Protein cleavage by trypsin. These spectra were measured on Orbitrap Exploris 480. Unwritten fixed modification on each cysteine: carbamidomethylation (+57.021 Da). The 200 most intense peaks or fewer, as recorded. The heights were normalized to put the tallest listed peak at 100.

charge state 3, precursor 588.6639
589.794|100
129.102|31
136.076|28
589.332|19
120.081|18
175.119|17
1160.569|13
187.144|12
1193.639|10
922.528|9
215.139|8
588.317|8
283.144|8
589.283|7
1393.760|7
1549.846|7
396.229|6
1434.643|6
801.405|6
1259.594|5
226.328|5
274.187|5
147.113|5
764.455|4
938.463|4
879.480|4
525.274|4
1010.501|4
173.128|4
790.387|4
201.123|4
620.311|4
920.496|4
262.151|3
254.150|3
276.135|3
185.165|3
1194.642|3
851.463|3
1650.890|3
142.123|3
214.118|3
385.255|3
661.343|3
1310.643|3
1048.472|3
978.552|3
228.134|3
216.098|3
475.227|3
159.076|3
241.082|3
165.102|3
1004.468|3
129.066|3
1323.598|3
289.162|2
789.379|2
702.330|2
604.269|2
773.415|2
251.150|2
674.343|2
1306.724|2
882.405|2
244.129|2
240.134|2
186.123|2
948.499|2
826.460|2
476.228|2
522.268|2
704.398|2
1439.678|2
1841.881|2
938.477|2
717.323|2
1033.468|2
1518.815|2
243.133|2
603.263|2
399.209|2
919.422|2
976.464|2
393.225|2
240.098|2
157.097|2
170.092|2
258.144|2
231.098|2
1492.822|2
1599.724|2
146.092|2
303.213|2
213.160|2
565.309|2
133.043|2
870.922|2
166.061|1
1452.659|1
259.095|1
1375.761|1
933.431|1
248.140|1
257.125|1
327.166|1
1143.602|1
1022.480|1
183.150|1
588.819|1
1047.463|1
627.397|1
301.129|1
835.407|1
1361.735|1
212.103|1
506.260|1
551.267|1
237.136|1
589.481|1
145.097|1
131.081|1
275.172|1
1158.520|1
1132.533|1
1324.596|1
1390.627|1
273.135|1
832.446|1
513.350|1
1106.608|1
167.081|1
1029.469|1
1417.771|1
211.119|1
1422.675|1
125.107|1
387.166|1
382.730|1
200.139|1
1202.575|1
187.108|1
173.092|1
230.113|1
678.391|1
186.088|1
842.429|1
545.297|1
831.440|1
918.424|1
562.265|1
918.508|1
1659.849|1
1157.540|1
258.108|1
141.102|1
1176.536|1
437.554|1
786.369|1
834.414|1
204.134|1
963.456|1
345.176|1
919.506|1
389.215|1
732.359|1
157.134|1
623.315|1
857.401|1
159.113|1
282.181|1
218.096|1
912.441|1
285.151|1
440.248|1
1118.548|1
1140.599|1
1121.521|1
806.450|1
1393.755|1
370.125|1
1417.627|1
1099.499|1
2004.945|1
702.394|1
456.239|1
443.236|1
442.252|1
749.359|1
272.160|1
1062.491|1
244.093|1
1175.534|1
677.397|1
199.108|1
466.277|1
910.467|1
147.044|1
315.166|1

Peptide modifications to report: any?
Yes. On the peptide: deamidation on N10.

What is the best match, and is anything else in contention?
LTGVSISQVN(+0.98)HNKPLR
How sure: 98%

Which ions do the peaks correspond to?
175.12 = y1 | 187.14 = a2 | 1193.64 = y10 | 215.14 = b2 | 1393.76 = y12 | 1549.85 = y14 | 764.46 = y6 | 879.48 = y7 | 254.15 = b3-H2O | 1194.64 = y10 13C | 1650.89 = y15 | 385.26 = y3 | 978.55 = y8 | 1306.72 = y11 | 244.13 = int. GVS | 240.13 = int. TGV-H2O | 258.14 = int. TGV | 1492.82 = y13 | 627.40 = y5 | 513.35 = y4 | 1106.61 = y9 | 382.73 = y6^2 | 545.30 = y9-NH3^2 | 345.18 = int. TGVS | 440.25 = y7^2 | 272.16 = b3 | 315.17 = int. SQV

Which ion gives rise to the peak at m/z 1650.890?
m/z 1650.890: y15, the last 15 residues (TGVSISQVNHNKPLR), charge 1+.